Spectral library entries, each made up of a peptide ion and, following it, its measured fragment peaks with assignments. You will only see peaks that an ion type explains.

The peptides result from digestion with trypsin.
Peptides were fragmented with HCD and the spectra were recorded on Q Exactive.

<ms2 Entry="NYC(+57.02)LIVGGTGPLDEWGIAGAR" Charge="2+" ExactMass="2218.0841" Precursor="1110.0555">
<Mz>1781.954 1668.876 1555.788 1456.720 1438.709 1399.699 1342.673 1241.626 1184.608 978.473 974.467 971.491 859.447 763.383 746.355 730.404 664.313 647.283 636.320 551.228 544.324 534.202 438.144 387.207 374.214 313.151 303.177 278.114 274.123 250.118 175.119</Mz>
<relInt>0.065 0.213 0.659 1.000 0.089 0.292 0.158 0.374 0.205 0.068 0.078 0.181 0.194 0.128 0.097 0.092 0.318 0.090 0.100 0.465 0.133 0.068 0.418 0.128 0.154 0.094 0.117 0.108 0.090 0.076 0.201</relInt>
<ann>"y18" "y17" "y16" "y15" "y15-H2O" "y14" "y13" "y12" "y11" "b9" "y9" "y19(2+)" "y8" "b6" "b6-NH3" "y7" "b5" "b5-NH3" "a5" "b4" "y6" "b4-NH3" "b3" "internal C(+57.02)LI" "y4" "internal GTGP" "y3" "b2" "internal C(+57.02)L" "a2" "y1"</ann>
</ms2>
Conf.: 99%

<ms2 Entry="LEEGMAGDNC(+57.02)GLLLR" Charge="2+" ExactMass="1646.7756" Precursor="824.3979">
<Mz>1405.657 1276.617 1219.595 1088.551 1017.511 1000.490 960.495 845.466 731.426 703.326 571.394 560.237 544.781 447.155 429.199 401.287 372.178 318.112 316.114 300.101 288.203 259.093 243.134 215.139 187.072 175.119</Mz>
<relInt>0.198 0.263 0.134 0.730 1.000 0.044 0.132 0.218 0.099 0.039 0.113 0.041 0.049 0.041 0.085 0.178 0.079 0.099 0.069 0.094 0.157 0.037 0.430 0.316 0.078 0.244</relInt>
<ann>"y13" "y12" "y11" "y10" "y9" "y9-NH3" "y8" "y7" "y6" "y13(2+)" "y5" "b5" "y10(2+)" "internal EEGM" "b4" "y3" "b3" "internal EGM" "internal EEG" "internal EGM-H2O" "y2" "internal EE" "b2" "a2" "internal EG" "y1"</ann>
</ms2>
Conf.: 99%

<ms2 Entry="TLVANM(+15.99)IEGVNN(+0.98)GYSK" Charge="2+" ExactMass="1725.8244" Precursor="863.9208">
<Mz>1513.711 1512.702 1448.711 1413.631 1349.634 1342.594 1278.603 1228.553 1081.516 968.431 950.425 839.389 831.924 822.361 782.370 759.405 756.858 748.343 724.854 707.318 683.299 675.318 671.803 666.275 646.324 629.297 628.311 614.775 569.257 482.263 481.275 454.228 446.205 432.193 397.207 385.245 375.170 333.123 314.207 285.156 262.086 234.145 215.139 187.144 147.113 129.102</Mz>
<relInt>0.095 0.090 0.035 0.368 0.141 0.256 0.089 0.142 0.424 0.629 0.133 0.559 0.077 0.042 0.096 0.040 0.082 0.054 0.040 0.064 0.486 0.043 0.088 0.050 0.124 0.186 0.082 0.050 0.302 0.093 0.038 0.244 0.044 0.070 0.076 0.076 0.036 0.104 0.382 0.047 0.085 0.151 1.000 0.545 0.069 0.052</relInt>
<ann>"y14 iso1" "y14" "y14-CH4SO" "y13" "y13-CH4SO" "y12" "y12-CH4SO" "y11" "y10" "y9" "y9-H2O" "y8" "prec-CH4SO(2+)" "y8-NH3" "y7" "b7" "y14(2+)" "y14-NH3(2+)" "y14-CH4SO(2+)" "y13(2+)" "y6" "y13-CH4SO(2+)" "y12(2+)" "y6-NH3" "b6" "b6-NH3" "b6-H2O" "y11(2+)" "y5" "b5-NH3" "b5-H2O" "y4" "internal ANM(+15.99)I" "internal VANM(+15.99)" "y3" "b4" "internal NM(+15.99)I" "internal ANM(+15.99)" "b3" "internal VAN" "internal NM(+15.99)" "y2" "b2" "a2" "y1" "y1-H2O"</ann>
</ms2>
Conf.: 99%